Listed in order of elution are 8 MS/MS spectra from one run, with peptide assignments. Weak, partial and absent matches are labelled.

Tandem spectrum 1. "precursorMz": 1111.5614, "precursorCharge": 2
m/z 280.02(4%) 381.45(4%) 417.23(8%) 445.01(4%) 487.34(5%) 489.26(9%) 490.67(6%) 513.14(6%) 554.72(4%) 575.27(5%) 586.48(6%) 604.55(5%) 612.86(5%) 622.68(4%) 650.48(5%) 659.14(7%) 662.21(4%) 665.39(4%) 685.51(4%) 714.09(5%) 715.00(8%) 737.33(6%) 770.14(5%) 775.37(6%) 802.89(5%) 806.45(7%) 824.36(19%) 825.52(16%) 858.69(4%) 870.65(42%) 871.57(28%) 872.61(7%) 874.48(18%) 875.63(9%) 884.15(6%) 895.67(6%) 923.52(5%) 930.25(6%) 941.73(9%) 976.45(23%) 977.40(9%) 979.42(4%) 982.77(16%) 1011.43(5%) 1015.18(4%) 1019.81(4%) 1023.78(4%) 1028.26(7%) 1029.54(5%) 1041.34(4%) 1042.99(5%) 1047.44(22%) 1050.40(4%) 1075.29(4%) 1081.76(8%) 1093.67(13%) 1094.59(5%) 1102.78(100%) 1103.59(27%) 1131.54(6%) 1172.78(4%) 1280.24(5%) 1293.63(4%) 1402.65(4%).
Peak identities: 489.26 = y4+; 870.65 = y17++; 1047.44 = y20++; 1293.63 = y13-H2O+; 1102.78 = parent-H2O++
Top candidate: EKPQEGEIVAVGPGARDEQGR
Certainty: 90%
Alternative assignments: none found
Modified residues: none
Monoisotopic mass: 2221.1087 Da
Bonds covered: 3 of 20

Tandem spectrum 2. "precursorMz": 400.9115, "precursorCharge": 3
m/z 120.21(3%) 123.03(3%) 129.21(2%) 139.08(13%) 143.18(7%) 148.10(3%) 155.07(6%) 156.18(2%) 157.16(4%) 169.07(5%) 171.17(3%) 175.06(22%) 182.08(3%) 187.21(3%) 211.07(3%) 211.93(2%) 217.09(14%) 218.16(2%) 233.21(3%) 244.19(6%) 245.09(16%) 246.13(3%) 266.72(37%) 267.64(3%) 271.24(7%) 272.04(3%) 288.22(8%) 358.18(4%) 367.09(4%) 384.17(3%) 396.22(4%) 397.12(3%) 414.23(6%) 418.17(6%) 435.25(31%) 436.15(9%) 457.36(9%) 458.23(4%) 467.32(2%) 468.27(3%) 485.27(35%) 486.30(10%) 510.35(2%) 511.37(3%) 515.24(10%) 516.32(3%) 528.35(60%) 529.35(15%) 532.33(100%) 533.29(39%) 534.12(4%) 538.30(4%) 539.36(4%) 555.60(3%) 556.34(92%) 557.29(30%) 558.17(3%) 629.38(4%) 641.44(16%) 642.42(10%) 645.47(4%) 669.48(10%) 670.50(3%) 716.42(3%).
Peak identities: 175.06 = y1+; 288.22 = y2+; 435.25 = y3+; 532.33 = y4+; 266.72 = y4++; 645.47 = y5+; 716.42 = y6+; 414.23 = b4+; 485.27 = b5+; 556.34 = b6+; 669.48 = b7+; 457.36 = b9++; 157.16 = y1-H2O+; 515.24 = y4-NH3+; 396.22 = b4-H2O+; 467.32 = b5-H2O+; 641.44 = a7+; 436.15 = y3+ 13C; 486.30 = b5+ 13C; 516.32 = y4-NH3+ 13C; 533.29 = y4+ 13C; 557.29 = b6+ 13C; 670.50 = b7+ 13C
Top candidate: RAVSAALPFIR
Certainty: 99%
Alternative assignments: none found
Modified residues: none
Monoisotopic mass: 1199.7139 Da
Bonds covered: 7 of 10

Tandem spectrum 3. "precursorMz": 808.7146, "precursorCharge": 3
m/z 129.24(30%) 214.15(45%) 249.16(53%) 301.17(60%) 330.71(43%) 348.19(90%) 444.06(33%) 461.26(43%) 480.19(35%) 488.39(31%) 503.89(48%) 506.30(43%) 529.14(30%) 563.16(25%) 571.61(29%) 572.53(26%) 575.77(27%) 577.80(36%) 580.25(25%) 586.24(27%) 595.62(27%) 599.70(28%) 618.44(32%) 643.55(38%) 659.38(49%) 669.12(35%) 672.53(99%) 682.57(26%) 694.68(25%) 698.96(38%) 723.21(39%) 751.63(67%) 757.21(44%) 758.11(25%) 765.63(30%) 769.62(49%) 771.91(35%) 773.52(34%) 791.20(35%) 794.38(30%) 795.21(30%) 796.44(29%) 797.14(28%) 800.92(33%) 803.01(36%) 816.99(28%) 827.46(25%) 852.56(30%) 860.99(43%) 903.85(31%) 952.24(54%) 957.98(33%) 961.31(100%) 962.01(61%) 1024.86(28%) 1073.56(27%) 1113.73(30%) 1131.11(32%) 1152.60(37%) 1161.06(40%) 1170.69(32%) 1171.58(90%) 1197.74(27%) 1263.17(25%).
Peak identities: 571.61 = y5+; 1073.56 = y9+; 643.55 = y11++; 961.31 = y17++; 791.20 = b7+; 803.01 = parent-H2O+++
Top candidate: WETSTDAYGQLVGC(cam)WVTTPPR
Certainty: 90%
Alternative assignments: none found
Modified residues: carbamidomethylation on C14
Monoisotopic mass: 2423.1216 Da
Bonds covered: 5 of 20

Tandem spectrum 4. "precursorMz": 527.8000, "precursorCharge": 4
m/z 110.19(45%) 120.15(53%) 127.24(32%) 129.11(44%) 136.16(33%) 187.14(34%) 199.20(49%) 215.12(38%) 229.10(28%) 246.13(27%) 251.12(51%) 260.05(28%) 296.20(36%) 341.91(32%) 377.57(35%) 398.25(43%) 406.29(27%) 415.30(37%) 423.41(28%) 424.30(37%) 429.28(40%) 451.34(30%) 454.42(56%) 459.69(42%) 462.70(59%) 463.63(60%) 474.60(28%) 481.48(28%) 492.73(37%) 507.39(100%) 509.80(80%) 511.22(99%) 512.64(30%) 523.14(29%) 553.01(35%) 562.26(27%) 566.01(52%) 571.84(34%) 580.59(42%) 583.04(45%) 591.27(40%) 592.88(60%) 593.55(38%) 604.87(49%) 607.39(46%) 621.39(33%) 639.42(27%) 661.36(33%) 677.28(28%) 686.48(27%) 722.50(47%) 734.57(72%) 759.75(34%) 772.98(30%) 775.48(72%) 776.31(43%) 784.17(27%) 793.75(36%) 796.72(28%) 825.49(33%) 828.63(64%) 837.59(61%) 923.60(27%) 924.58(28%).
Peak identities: 451.34 = y3+; 621.39 = y5+; 722.50 = y6+; 837.59 = y7+; 592.88 = y10++; 759.75 = y13++; 454.42 = b4+; 406.29 = b7++; 924.58 = b8+; 772.98 = b14++; 129.11 = a1+; 591.27 = b5+ or b16+++; 110.19 = imm H; 136.16 = imm Y
Top candidate: RLALHYGLPHLDTGLIYR
Certainty: 50%
Alternative assignments: RLALHYGLPHLDTGLLYR [50%]
Leucine and isoleucine cannot be told apart here.

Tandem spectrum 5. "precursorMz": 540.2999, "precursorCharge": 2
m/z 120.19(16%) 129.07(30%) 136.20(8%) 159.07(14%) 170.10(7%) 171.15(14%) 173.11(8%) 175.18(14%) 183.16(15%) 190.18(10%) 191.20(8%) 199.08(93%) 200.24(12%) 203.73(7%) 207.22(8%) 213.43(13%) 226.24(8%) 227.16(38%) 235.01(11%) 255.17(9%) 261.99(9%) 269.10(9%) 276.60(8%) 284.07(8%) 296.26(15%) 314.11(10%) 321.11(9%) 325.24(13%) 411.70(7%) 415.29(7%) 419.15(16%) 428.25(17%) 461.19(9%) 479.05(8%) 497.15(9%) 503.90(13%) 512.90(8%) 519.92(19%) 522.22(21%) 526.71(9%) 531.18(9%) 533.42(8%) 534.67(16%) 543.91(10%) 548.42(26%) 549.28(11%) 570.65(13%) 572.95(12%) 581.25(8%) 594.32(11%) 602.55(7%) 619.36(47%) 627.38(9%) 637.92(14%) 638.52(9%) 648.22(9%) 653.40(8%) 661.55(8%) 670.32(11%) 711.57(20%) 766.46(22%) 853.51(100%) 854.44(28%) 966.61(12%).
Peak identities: 175.18 = y1+; 419.15 = y3+; 548.42 = y4+; 619.36 = y5+; 766.46 = y6+; 853.51 = y7+; 966.61 = y8+; 227.16 = b2+; 314.11 = b3+; 461.19 = b4+; 661.55 = b6+; 296.26 = b3-H2O+; 199.08 = a2+; 120.19 = imm F; 549.28 = y4+ 13C; 854.44 = y7+ 13C
Top candidate: ILSFAEMIR
Certainty: 99%
Alternative assignments: none found
Modified residues: none
Monoisotopic mass: 1078.5845 Da
Bonds covered: 7 of 8

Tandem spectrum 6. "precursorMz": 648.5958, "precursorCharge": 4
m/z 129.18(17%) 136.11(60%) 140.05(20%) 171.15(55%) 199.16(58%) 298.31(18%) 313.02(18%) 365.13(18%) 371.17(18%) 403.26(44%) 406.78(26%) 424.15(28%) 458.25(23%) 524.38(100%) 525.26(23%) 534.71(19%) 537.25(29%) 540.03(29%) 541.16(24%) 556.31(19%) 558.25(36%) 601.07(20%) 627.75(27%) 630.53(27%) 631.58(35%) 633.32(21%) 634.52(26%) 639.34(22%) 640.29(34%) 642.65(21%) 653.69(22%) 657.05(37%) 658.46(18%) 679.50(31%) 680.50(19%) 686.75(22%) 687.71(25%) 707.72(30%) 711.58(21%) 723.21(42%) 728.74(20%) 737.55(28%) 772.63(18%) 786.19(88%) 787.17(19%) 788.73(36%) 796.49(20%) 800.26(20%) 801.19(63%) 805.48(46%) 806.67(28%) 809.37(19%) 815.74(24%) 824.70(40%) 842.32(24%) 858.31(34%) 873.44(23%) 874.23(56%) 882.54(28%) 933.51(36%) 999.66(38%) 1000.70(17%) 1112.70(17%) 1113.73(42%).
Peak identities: 999.66 = y10+; 1112.70 = y11+; 657.05 = y13++; 707.72 = y14++; 640.29 = b13++; 809.37 = y8-H2O+; 639.34 = b7-H2O+; 558.25 = y5+ or b6+; 136.11 = imm Y; 1000.70 = y10+ 13C
Top candidate: QADGSVVATYGETTVLATVVAGKEPK
Certainty: 90%
Alternative assignments: none found
Modified residues: none
Monoisotopic mass: 2590.3490 Da
Bonds covered: 4 of 25

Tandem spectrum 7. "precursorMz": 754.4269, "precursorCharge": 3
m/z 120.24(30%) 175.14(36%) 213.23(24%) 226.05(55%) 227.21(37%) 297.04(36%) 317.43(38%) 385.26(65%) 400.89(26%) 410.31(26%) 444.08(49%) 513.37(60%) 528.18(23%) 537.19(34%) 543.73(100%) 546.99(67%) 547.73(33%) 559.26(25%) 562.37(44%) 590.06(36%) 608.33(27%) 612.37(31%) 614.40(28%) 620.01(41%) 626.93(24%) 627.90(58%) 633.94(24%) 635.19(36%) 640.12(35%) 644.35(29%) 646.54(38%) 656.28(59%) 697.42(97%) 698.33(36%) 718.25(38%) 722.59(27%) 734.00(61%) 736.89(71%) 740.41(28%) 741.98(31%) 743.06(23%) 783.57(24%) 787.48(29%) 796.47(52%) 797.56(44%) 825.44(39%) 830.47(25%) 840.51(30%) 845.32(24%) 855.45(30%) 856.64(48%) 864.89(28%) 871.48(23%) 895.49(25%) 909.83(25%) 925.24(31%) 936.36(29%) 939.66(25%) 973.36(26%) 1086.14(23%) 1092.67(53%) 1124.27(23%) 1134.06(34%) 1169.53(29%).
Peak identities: 175.14 = y1+; 385.26 = y3+; 513.37 = y4+; 697.42 = y6+; 796.47 = y7+; 1092.67 = y11+; 546.99 = y11++; 656.28 = y13++; 740.41 = y15++; 1169.53 = b12+; 633.94 = b13++; 608.33 = y5-H2O+; 120.24 = imm F; 698.33 = y6+ 13C
Top candidate: ELGPVSSLAPAFPGAAVALQPLR
Certainty: 90%
Alternative assignments: none found
Modified residues: none
Monoisotopic mass: 2260.2580 Da
Bonds covered: 9 of 22

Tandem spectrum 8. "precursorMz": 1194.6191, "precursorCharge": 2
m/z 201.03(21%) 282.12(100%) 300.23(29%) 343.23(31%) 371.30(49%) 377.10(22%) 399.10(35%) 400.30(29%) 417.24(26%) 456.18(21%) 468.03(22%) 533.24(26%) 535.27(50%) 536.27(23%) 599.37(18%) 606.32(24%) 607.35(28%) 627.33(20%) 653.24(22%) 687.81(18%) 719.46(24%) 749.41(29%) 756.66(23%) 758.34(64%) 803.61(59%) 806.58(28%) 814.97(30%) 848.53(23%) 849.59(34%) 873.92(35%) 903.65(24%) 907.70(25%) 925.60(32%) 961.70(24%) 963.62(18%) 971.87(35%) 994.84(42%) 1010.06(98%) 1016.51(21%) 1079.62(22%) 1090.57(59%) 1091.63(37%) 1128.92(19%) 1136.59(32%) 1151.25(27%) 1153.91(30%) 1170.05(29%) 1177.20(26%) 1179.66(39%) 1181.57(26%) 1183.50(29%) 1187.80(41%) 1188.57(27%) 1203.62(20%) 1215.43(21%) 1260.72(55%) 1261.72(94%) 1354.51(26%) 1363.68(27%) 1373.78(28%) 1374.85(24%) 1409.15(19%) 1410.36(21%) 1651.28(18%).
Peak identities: 377.10 = y3+; 535.27 = y5+; 606.32 = y6+; 719.46 = y7+; 848.53 = y8+; 961.70 = y9+; 1090.57 = y10+; 1203.62 = y11+; 1260.72 = y12+; 1373.78 = y13+; 687.81 = y13++; 201.03 = b2+; 300.23 = b3+; 371.30 = b4+; 282.12 = b3-H2O+; 343.23 = a4+; 536.27 = y5+ 13C; 1091.63 = y10+ 13C; 1374.85 = y13+ 13C
Top candidate: LSVAPSTMDLLGLELELASASDR
Certainty: 99%
Alternative assignments: none found
Modified residues: none
Monoisotopic mass: 2387.2254 Da
Bonds covered: 13 of 22

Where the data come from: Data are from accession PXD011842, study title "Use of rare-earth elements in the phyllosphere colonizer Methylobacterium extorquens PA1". Sample source (organism): Methylorubrum extorquens PA1. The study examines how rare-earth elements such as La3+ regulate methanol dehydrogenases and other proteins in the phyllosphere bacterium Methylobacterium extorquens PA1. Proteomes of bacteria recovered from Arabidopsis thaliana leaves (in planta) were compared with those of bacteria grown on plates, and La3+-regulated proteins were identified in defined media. Conditions of this sample: strain: PA1; material: bacterial cells. enzyme=trypsin. Which instrument and fragmentation? Orbitrap Fusion and HCD. Fragments were measured at unit resolution, so match them within 0.5 m/z.